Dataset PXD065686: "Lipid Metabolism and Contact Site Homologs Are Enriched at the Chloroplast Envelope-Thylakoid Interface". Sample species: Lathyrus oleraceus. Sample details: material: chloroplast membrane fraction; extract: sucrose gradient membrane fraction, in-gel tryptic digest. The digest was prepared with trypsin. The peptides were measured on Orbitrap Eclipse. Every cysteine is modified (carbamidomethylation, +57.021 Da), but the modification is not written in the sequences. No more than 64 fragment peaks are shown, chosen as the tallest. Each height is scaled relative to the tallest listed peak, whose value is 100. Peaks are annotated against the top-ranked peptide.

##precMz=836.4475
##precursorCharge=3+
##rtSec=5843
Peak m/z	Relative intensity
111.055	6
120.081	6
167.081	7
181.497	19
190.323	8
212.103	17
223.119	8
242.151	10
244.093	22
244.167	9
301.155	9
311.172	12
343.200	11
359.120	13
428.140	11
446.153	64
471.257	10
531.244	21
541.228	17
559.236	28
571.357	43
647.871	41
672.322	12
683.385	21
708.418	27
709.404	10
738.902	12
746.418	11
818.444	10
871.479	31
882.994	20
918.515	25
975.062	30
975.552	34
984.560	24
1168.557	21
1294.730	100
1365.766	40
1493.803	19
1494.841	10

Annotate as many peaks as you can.
571.357 -> y5, 708.418 -> y6 +H, 871.479 -> y7 +Y, 984.560 -> y8 +L, 1294.730 -> y11 +PNV, 647.871 -> y11(2+), 1365.766 -> y12 +A, 683.385 -> y12(2+), 882.994 -> y16(2+), 918.515 -> y17(2+) +A, 975.062 -> y18(2+) +I, 446.153 -> b4, 559.236 -> b5 +I, 672.322 -> b6 +I, 738.902 -> y13-17(2+), 428.140 -> b4-18, 541.228 -> b5-18, 531.244 -> a5, 212.103 -> internal PN, 242.151 -> internal IQ, 244.093 -> internal DQ, 311.172 -> internal PNV, 343.200 -> internal IASA, 359.120 -> internal DQD

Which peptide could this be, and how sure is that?
SDQDIIASAIQAPNVLYHPLVSR, firm

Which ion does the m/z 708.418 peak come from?
The peak at m/z 708.418 is y6: the last 6 residues (HPLVSR), charge 1+.

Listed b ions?
b4, b5 and b6.